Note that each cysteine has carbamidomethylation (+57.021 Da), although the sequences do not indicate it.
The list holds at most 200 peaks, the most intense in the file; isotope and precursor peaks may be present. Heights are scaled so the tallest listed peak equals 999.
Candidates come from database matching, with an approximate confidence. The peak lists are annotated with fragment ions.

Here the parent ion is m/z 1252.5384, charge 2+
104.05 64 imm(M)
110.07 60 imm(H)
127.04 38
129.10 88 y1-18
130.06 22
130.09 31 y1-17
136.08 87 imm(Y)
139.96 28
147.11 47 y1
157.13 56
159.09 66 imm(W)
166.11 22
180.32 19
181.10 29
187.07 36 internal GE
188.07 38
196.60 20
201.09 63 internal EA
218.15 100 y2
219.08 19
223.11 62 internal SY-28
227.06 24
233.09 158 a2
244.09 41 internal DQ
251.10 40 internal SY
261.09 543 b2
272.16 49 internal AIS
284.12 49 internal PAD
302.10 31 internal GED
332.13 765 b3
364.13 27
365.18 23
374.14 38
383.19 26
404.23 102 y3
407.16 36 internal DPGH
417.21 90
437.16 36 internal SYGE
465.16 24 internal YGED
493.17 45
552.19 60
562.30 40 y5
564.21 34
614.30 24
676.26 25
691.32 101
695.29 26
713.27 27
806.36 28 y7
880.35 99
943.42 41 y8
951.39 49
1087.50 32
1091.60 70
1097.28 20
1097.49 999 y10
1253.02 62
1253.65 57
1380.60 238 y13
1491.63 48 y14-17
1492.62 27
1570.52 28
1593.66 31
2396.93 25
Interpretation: MEAISYGEDQPADPGHDESAWAK
Estimated probability: 90%
Competing matches: n/a
PTMs: none | Formula: C107H154N28O40S | Share of listed intensity explained: 75% | Bond coverage: 10 of 22 | Neutral mass: 2503.062 Da

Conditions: The protein sample was treated with trypsin for digestion. MS used: Q Exactive. The software merged each recognised isotope cluster into one peak at charge 1.